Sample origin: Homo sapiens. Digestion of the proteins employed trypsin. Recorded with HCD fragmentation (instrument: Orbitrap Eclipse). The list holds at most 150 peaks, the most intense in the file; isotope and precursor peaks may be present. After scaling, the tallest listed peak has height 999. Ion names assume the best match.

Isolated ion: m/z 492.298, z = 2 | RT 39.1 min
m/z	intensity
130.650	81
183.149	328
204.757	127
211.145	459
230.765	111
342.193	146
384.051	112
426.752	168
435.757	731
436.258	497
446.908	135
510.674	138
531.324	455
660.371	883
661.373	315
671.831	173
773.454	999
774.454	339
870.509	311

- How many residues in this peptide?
  It has 9 residues.

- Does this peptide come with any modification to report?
  No, nothing to report.

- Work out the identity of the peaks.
  - 183.149: a2
- 211.145: b2
- 426.752: y8-H2O++
- 435.757: y8++
- 436.258: y8++ 13C
- 531.324: y5
- 660.371: y6
- 661.373: y6 13C
- 773.454: y7
- 774.454: y7 13C
- 870.509: y8

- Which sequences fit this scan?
  LPLESAVVR
Estimated confidence: secure

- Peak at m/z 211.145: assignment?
  The peak at m/z 211.145 belongs to b2, i.e. the first 2 residues (LP), charge 1+.